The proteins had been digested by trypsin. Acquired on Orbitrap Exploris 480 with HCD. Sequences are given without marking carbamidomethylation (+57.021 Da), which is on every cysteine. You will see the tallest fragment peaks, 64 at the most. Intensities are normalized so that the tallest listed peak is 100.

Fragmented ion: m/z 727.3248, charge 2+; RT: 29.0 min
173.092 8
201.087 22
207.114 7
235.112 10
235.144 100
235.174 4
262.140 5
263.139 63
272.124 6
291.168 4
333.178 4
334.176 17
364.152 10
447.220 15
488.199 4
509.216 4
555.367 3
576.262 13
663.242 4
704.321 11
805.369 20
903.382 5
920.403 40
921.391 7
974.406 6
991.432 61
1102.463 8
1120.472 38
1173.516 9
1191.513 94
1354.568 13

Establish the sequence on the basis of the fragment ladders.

Converting the precursor at m/z 727.3248 (2+) to neutral mass gives 1452.635 Da.

y series, read from the C-terminus, beginning at water plus a proton (19.018):
y2 262.140: +243.122 = a gap consistent with D + K, or R + S
y3 333.178: +71.038 = A
y4 447.220: +114.042 = N
y5 576.262: +129.042 = E
y6 704.321: +128.059 = Q
y7 805.369: +101.048 = T
y8 920.403: +115.034 = D
y9 991.432: +71.029 = A
y10 1120.472: +129.040 = E
y11 1191.513: +71.041 = A
y12 1354.568: +163.055 = Y
Subtract the last y ion from the whole peptide (MH+): 99.07 = V

b series, N-terminal end first, starting from the mass of a proton (1.007):
b2 263.139: +262.132 = a gap consistent with V + Y
b3 334.176: +71.037 = A

That gives VYAEADTQENA<gap 243.122>; these steps do not settle the rest.

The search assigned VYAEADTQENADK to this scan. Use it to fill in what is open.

DK accounts for the 243.122 gap (calc. 243.122).
Its calculated mass is 1452.637 Da, and the precursor gives 1452.635.

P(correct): 99%
Annotated peaks:
  173.092 int AE-CO
  201.087 int AE
  235.144 a2
  262.140 y2
  263.139 b2
  272.124 int AEA
  333.178 y3
  334.176 b3
  364.152 int YAE
  447.220 y4
  576.262 y5
  704.321 y6
  805.369 y7
  920.403 y8
  974.406 y9-NH3
  991.432 y9
  1102.463 y10-H2O
  1120.472 y10
  1191.513 y11
  1354.568 y12